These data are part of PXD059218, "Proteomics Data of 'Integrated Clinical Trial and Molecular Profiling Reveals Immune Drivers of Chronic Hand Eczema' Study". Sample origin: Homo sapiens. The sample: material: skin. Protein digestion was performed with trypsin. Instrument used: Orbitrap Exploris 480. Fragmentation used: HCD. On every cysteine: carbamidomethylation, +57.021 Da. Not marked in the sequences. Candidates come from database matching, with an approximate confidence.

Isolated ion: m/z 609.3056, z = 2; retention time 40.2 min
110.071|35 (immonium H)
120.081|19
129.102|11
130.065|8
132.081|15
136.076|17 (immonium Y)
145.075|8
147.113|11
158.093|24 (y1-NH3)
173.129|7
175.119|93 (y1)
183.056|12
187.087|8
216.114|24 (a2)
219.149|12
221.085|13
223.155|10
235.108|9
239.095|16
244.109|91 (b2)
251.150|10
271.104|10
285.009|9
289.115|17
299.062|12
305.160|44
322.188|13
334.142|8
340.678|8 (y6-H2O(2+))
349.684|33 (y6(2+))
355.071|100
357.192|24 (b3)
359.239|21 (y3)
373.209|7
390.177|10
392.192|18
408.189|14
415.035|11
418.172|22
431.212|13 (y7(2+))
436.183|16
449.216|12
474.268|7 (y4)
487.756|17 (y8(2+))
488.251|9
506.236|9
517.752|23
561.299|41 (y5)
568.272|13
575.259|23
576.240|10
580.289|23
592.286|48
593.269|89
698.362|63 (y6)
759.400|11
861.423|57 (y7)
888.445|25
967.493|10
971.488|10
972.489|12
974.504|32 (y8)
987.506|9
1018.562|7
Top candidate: GWLYHSDAIR, 99%
Molecular formula: C56H80N16O15; Calculated monoisotopic mass: 1216.5989 Da; Intensity explained: 42%; From protein: Plakophilin-1 (PKP1, Q13835); Taxon: Homo sapiens; Precursor neutral mass: 1216.597 Da; Specificity: one end was not made by the enzyme; Residues whose order the peaks leave open: G1-W2, A8-I9